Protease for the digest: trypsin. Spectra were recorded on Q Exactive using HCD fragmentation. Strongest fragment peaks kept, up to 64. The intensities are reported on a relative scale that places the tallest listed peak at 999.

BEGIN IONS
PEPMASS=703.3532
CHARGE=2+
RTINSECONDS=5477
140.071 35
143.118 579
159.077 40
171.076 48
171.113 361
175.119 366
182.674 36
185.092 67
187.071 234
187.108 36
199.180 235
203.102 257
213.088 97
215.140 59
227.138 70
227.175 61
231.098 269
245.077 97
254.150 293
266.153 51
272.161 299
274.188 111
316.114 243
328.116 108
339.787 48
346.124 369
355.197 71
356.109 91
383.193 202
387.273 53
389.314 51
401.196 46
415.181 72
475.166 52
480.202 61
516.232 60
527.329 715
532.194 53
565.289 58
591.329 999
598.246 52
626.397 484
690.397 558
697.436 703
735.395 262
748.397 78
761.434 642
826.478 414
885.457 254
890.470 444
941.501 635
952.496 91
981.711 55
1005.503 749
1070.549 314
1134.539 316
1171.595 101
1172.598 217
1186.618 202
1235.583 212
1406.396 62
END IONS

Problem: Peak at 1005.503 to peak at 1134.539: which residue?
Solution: The gap is 129.036, which matches glutamate (E), residue mass 129.043.

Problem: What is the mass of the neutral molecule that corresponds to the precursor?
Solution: From (m/z − 1.00728) × 2 we get 1404.692 Da.

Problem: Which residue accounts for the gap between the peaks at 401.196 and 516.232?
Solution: The difference is 115.036, which corresponds to aspartate (D), residue mass 115.027.

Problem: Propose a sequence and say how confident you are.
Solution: GLTEDEAVGM[Oxidation]IVR (99%)

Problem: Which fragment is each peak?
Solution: 143.118 -> a2, 171.113 -> b2, 175.119 -> y1, 203.102 -> TE-28 internal, 213.088 -> TE-18 internal, 215.140 -> LT internal, 231.098 -> TE internal, 245.077 -> ED internal, 254.150 -> b3-18, 272.161 -> b3, 274.188 -> y2, 316.114 -> DEA internal, 328.116 -> TED-18 internal, 346.124 -> TED internal, 383.193 -> b4-18, 387.273 -> y3, 401.196 -> b4, 415.181 -> DEAV internal, 475.166 -> TEDE internal, 516.232 -> b5, 527.329 -> y5-64, 591.329 -> y5, 626.397 -> y6-64, 690.397 -> y6, 697.436 -> y7-64, 761.434 -> y7, 826.478 -> y8-64, 890.470 -> y8, 941.501 -> y9-64, 1005.503 -> y9, 1070.549 -> y10-64, 1134.539 -> y10, 1171.595 -> y11-64, 1235.583 -> y11

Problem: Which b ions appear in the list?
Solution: b2, b3, b4 and b5.